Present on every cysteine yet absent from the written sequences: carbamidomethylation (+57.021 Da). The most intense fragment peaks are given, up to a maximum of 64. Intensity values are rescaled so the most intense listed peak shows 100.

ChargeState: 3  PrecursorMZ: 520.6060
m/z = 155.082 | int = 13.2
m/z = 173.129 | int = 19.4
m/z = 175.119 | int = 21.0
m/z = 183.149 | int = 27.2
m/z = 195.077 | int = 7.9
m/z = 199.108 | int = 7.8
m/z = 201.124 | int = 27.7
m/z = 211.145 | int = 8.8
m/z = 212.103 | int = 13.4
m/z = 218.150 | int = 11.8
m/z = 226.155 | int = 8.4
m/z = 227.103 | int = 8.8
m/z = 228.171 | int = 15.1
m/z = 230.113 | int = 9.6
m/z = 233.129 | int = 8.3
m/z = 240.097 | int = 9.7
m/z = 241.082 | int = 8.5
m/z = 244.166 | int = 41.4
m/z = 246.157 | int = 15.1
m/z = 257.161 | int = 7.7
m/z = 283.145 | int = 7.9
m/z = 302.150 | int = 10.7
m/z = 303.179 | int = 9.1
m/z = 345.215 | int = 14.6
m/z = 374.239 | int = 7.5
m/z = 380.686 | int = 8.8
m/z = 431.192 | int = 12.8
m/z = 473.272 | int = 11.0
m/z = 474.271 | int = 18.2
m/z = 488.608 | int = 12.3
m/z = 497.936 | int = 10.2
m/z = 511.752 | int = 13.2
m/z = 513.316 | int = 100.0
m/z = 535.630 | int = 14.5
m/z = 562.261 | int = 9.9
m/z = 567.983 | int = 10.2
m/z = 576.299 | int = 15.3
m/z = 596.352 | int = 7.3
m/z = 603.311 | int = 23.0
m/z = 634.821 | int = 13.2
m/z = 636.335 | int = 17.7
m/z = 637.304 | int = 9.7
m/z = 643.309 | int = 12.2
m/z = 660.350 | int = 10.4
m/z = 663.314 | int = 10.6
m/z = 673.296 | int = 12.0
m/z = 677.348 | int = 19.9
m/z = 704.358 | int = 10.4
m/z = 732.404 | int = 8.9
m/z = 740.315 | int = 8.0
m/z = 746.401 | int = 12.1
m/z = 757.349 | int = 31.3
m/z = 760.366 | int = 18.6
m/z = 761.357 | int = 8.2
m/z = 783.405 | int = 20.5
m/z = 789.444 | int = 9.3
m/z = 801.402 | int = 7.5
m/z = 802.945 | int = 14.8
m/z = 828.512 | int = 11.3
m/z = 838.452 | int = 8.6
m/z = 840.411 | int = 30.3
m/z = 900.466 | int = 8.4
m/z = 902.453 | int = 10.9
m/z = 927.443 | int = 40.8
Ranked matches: {"VKPGFEGGQM[+15.9949]PLQR": "90%"}
Modified residues: oxidation on M10
Molecular formula: C68H110N20O20S
Theoretical neutral mass: 1558.7926 Da
Explained intensity: 21%
Cleavages seen: 6 of 13
Measured neutral mass: 1558.796 Da
Order taken from the database: V1-K2, P3-E6, G7-Q9, P11-L12
Annotation:
m/z 175.119: y1
m/z 211.145: b2-NH3
m/z 228.171: b2
m/z 257.161: y4 2+
m/z 303.179: y2
m/z 513.316: y4
m/z 596.352: y5-CH4SO
m/z 660.350: y5
m/z 838.452: y8-CH4SO
m/z 900.466: b9
m/z 902.453: y8

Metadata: Cleavage enzyme: trypsin. The instrument was Q Exactive.